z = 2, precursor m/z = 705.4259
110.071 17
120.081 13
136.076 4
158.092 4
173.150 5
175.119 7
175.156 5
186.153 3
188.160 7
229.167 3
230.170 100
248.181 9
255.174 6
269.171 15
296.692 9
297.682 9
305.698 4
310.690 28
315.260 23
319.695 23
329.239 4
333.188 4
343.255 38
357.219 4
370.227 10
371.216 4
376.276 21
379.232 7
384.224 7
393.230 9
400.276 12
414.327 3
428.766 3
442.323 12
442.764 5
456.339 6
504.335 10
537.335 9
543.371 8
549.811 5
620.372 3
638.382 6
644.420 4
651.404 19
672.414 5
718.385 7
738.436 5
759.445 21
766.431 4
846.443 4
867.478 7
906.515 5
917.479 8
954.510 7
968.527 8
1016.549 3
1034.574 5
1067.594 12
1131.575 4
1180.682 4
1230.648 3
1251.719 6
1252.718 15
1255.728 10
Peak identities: 230.170 whole tag, 343.255 b1, 315.260 a1, 376.276 y1, 759.445 b5, 651.404 y3, 120.081 immonium F, 1067.594 y7, 504.335 y2, 543.371 b3, 867.478 y5, 954.510 y6, 456.339 b2, 738.436 y4, 906.515 b6, 1034.574 b7, 672.414 b4, 644.420 a4
Interpretation: [+229.1629]-IISESFQK[+229.1629] - confident
PTMs: a TMT 6/10/11-plex tag on the N-terminus and a TMT 6/10/11-plex tag on K8
Elemental formula: C59[13C]8H110N12[15N]2O18
Precursor mass error: +2.9 ppm
Neutral mass: 1408.837 Da
Specificity: one end was not made by the enzyme
Stretches of unproven order: none

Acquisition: Material from Homo sapiens was analysed. The sample: strain: HUDEP2; material: cells; mixed conditions: wild type and HBB knockout. Proteins were digested with trypsin. Instrument: LTQ Orbitrap (fragmentation by HCD).